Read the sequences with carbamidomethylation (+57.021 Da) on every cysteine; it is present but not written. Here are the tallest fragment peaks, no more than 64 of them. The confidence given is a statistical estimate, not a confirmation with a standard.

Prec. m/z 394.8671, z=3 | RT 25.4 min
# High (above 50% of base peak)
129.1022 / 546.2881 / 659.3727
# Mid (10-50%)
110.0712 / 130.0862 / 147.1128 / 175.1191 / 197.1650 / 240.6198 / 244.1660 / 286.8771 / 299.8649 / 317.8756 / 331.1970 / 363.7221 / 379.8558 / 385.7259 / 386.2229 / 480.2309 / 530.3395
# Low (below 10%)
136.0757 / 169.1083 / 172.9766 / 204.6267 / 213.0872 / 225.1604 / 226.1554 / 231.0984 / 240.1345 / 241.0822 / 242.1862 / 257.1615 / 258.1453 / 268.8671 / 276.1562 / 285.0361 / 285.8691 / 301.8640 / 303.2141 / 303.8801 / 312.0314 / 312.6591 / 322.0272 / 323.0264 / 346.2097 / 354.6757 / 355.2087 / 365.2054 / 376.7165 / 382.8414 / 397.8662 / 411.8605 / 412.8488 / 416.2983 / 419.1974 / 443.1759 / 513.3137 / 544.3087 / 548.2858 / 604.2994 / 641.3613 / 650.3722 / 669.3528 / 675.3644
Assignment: ARHDVEEAQK (confidence 99%)
Modified residues: none | Chemical formula: C48H79N17O18 | Calculated monoisotopic mass: 1181.5789 Da | Mass error: +0.5 ppm | Explained intensity: 32% | Backbone bonds with an ion: 6 of 9 | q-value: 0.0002 | From protein: FCD domain-containing protein (GQ588_01130, A0A857DFT6) | Location: 192-201 | Organism: Dehalobacter restrictus | Measured neutral mass: 1181.579 Da | Termini: one end was not made by the enzyme
What each peak is:
- y1-H2O, 129.10
- y1, 147.11
- b4, 480.23
- b4 2+, 240.62
- immonium H, 110.07
- y1-NH3, 130.09
- b7 2+, 419.20
- y5, 604.30
- b6 2+, 354.68
- y2-NH3, 258.15
- y2-H2O, 257.16
- y3, 346.21
- b3, 365.21

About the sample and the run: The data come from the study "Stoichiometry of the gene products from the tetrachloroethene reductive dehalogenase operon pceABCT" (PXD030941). Sample: Dehalobacter restrictus. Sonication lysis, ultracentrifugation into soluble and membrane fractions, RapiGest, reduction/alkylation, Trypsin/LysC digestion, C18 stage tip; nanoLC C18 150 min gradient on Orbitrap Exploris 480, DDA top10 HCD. Peptides were generated by digestion with trypsin. Instrument: Orbitrap Exploris 480, HCD.